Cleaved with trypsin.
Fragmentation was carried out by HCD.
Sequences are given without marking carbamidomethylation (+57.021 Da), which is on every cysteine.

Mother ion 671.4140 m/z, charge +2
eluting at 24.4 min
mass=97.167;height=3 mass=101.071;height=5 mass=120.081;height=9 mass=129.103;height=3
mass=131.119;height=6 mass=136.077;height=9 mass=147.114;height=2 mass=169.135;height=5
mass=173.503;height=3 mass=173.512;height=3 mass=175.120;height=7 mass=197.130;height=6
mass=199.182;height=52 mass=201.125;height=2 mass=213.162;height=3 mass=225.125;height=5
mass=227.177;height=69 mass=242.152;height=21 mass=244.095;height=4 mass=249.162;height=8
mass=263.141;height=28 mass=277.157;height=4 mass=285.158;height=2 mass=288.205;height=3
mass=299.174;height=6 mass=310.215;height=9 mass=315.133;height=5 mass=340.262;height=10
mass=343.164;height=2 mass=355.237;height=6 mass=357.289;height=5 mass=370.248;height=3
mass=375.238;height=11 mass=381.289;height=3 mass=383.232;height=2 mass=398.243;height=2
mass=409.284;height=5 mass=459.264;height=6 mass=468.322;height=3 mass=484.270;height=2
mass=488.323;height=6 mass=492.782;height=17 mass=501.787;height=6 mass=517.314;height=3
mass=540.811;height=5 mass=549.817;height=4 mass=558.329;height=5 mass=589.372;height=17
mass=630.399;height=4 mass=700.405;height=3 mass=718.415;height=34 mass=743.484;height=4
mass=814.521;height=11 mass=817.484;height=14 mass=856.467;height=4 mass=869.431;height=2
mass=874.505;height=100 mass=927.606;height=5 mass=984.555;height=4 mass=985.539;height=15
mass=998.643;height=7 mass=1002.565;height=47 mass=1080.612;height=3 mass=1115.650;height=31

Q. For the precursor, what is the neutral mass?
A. Computed: 1340.813 Da. Method: (m/z − 1.00728) × 2.

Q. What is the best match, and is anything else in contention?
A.
  LLLQGVETLSLR (99%)

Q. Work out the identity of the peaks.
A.
175.120  y1+ +R
288.205  y2+ +L
375.238  y3+ +S
488.323  y4+ +L
589.372  y5+ +T
718.415  y6+ +E
817.484  y7+ +V
874.505  y8+ +G
1002.565  y9+ +Q
501.787  y9++
1115.650  y10+ +L
558.329  y10++
227.177  b2+ +LL
340.262  b3+ +L
468.322  b4+ +Q
700.405  y6-H2O+
984.555  y9-H2O+
985.539  y9-NH3+
492.782  y9-H2O++
549.817  y10-NH3++
199.182  a2+
201.125  int. LS
242.152  int. LQ
285.158  int. QGV
299.174  int. LQG
355.237  int. LLQ
398.243  int. LQGV
101.071  Q immonium